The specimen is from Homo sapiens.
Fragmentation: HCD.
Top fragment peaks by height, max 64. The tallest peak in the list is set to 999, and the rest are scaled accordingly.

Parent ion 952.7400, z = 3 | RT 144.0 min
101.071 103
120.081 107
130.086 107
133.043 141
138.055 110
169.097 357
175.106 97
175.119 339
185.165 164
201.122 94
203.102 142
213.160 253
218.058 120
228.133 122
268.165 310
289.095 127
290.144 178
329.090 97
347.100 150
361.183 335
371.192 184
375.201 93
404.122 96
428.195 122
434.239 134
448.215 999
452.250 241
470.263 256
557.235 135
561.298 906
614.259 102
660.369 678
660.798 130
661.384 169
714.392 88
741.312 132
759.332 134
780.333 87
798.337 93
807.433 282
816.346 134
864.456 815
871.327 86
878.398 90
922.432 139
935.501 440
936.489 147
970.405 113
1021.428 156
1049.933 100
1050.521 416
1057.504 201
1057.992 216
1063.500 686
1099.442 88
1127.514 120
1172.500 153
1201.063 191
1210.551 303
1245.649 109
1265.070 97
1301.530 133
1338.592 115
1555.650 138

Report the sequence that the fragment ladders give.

Charge 3+ and m/z 952.7400 put the neutral mass of the precursor at 2855.198 Da.

Starting from water plus a proton (19.018), the y series reads from the C-terminus:
y1 175.119: +156.101 = R
y2 290.144: +115.025 = D
y3 361.183: +71.039 = A
y4 448.215: +87.032 = S
y5 561.298: +113.083 = L/I
y6 660.369: +99.071 = V
y7 807.433: +147.064 = F
y8 864.456: +57.023 = G
y9 935.501: +71.045 = A
y10 1050.521: +115.020 = D
y11 1210.551: +160.030 = C(+57.02)
y12 1338.592: +128.041 = Q
y14 1555.650: +217.058 = a gap consistent with C(+57.02) + G
Delta mass, final y ion to intact peptide (MH+): 1300.56 = residues not identified by this step

b ladder (N-terminus first), start = proton (1.007):
b2 203.102: +202.095 = a gap consistent with A + M, or T + T
b4 371.192: +168.090 = a gap consistent with A + P
b5 470.263: +99.071 = V
b7 759.332: +289.069 = a gap consistent with C(+57.02) + E
b8 816.346: +57.014 = G
b ion 1172.500: +356.154 = residues not identified by this step
b ion 1301.530: +129.030 = E

Partial sequence: [202.095][168.090]V[289.069]G[356.154]E[217.058]QC[Carbamidomethyl]DAGFVLSADR. L stands for leucine or isoleucine, which have the same mass.

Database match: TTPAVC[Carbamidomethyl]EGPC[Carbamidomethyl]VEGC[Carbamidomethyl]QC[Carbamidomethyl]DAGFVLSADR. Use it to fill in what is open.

202.095 = TT (calculated 202.095)
168.090 = PA (calculated 168.090)
289.069 = C[Carbamidomethyl]E (calculated 289.073)
356.154 = PC[Carbamidomethyl]V (calculated 356.152)
217.058 = GC[Carbamidomethyl] (calculated 217.052)
Its calculated mass is 2855.198 Da, and the precursor gives 2855.198.

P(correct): 0.99
Fragment assignments:
* 101.071 = imm(Q)
* 120.081 = imm(F)
* 133.043 = imm(C(cam))
* 169.097 = internal PA
* 175.106 = a2
* 175.119 = y1
* 185.165 = internal VL-28
* 201.122 = internal LS
* 203.102 = b2
* 213.160 = internal VL
* 218.058 = internal GC[Carbamidomethyl]
* 268.165 = internal PAV
* 289.095 = internal C[Carbamidomethyl]Q
* 290.144 = y2
* 329.090 = internal C[Carbamidomethyl]EG-18
* 347.100 = internal C[Carbamidomethyl]EG
* 361.183 = y3
* 371.192 = b4
* 375.201 = internal AGFV
* 404.122 = internal QC[Carbamidomethyl]D
* 428.195 = internal PAVC[Carbamidomethyl]
* 448.215 = y4
* 452.250 = b5-18
* 470.263 = b5
* 557.235 = internal PAVC[Carbamidomethyl]E
* 561.298 = y5
* 614.259 = internal PAVC[Carbamidomethyl]EG
* 660.369 = y6
* 660.798 = y12-18^2+
* 741.312 = b7-18
* 759.332 = b7
* 798.337 = b8-18
* 807.433 = y7
* 816.346 = b8
* 864.456 = y8
* 935.501 = y9
* 1050.521 = y10
* 1172.500 = b11
* 1210.551 = y11
* 1301.530 = b12
* 1338.592 = y12
* 1555.650 = y14